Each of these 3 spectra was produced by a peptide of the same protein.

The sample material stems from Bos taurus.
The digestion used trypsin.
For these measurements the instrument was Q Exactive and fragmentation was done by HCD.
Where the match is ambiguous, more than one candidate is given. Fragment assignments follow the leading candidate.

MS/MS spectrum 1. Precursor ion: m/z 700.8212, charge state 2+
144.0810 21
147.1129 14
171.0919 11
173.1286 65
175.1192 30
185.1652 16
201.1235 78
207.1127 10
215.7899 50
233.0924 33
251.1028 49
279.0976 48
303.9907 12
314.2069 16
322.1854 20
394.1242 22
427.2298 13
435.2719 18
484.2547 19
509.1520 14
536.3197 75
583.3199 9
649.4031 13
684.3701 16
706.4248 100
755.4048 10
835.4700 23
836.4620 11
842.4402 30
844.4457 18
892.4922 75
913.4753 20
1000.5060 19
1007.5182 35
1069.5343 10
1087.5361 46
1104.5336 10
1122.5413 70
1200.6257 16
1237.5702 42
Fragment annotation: 175.12 [y1], 322.19 [y2], 435.27 [y3], 536.32 [y4], 649.40 [y5], 706.42 [y6], 835.47 [y7], 892.49 [y8], 1007.52 [y9], 1122.54 [y10], 1237.57 [y11], 279.10 [b2], 394.12 [b3], 509.15 [b4], 1104.53 [y10-H2O], 251.10 [a2]
Best hit: YDDDGEGITLFR (99%)

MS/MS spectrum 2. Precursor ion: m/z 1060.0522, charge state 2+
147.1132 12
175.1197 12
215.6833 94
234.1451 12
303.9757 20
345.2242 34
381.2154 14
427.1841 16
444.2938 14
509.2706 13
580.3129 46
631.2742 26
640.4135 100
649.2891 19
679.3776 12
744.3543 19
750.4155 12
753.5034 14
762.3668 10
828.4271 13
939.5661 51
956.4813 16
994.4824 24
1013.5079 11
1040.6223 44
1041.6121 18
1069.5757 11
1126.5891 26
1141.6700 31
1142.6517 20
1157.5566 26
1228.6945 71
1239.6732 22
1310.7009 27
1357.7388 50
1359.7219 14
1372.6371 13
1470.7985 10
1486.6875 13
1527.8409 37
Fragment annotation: 175.12 [y1], 345.22 [y3], 444.29 [y4], 640.41 [y6], 753.50 [y7], 939.57 [y9], 1040.62 [y10], 1141.67 [y11], 1228.69 [y12], 1357.74 [y13], 679.38 [y13²⁺], 1470.80 [y14], 1527.84 [y15], 649.29 [b6], 762.37 [b7], 427.18 [b4-H2O], 631.27 [b6-H2O], 744.35 [b7-H2O]
Best hit: ELSDFGLESTTGEIPVVAVR (99%)

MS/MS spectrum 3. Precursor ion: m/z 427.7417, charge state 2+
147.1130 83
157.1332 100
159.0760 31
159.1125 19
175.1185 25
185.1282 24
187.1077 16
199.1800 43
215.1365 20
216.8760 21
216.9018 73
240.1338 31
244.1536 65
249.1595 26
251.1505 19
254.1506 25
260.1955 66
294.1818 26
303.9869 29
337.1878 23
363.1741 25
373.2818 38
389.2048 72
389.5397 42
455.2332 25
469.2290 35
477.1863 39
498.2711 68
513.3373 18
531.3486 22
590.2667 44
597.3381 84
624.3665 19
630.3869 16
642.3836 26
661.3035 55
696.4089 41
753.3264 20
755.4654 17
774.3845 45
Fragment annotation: 147.11 [y1], 294.18 [y2], 498.27 [y4], 597.34 [y5], 696.41 [y6], 159.08 [b2], 240.13 [b3-H2O]
Best hit: ASVVGFFK (99%)

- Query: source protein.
  Protein disulfide-isomerase A3 (PDIA3, P38657).

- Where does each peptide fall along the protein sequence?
  ASVVGFFK (154-161), YDDDGEGITLFR (196-207), ELSDFGLESTTGEIPVVAVR (310-329).

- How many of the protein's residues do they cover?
  Together they cover 40 out of 505 residues (8%).